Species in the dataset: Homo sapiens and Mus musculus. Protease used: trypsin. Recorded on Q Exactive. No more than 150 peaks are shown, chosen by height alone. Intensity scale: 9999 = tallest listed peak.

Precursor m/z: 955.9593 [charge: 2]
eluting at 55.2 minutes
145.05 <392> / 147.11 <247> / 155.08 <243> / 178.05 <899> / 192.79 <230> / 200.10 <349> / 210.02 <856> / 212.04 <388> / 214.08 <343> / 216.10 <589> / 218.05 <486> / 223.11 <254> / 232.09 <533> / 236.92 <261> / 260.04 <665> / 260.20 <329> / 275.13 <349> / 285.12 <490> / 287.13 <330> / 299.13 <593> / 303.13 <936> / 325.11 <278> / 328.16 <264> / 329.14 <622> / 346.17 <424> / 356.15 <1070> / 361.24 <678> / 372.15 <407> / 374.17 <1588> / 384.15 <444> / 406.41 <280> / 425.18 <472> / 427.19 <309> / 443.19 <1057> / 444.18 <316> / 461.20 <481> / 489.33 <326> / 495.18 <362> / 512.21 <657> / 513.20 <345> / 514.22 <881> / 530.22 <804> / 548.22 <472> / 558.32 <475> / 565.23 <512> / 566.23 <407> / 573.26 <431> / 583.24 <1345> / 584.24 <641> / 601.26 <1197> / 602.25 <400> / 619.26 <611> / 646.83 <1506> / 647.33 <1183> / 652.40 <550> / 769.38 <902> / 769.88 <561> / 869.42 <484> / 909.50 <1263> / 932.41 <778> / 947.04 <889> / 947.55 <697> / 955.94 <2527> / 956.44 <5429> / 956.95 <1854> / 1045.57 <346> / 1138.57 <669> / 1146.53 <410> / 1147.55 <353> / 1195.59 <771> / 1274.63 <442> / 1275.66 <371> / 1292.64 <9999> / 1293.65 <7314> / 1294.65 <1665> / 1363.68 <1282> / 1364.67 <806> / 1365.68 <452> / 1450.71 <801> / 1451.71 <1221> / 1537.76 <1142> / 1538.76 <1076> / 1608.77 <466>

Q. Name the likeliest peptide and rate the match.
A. SSGAASSAPGGGDGAEYKTLK, confident

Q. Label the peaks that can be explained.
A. y1 at 147.11, y2 at 260.20, y3 at 361.24, y4 at 489.33, y5 at 652.40, y8 at 909.50, y11 at 1138.57, y12 at 1195.59, y13 at 1292.64, y13 2+ at 646.83, y14 at 1363.68, y15 at 1450.71, y16 at 1537.76, y16 2+ at 769.38, y17 at 1608.77, b3 at 232.09, b4 at 303.13, b5 at 374.17, b6 at 461.20, b7 at 548.22, b8 at 619.26, y13-H2O at 1274.63, b3-H2O at 214.08, b4-H2O at 285.12, b5-H2O at 356.15, b6-H2O at 443.19, b7-H2O at 530.22, b8-H2O at 601.26, a4 at 275.13, a5 at 346.17, int. PG at 155.08, int. GAA at 200.10, int. SGA at 216.10, int. SGAA at 287.13, int. PGGGD at 384.15, y13 2+ 13C at 647.33, y16 2+ 13C at 769.88, y13 13C at 1293.65, y13 13C2 at 1294.65, y15 13C at 1451.71, y16 13C at 1538.76

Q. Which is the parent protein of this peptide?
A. RNA-binding protein 15 (RBM15, Q96T37, Homo sapiens), residues 153 to 173.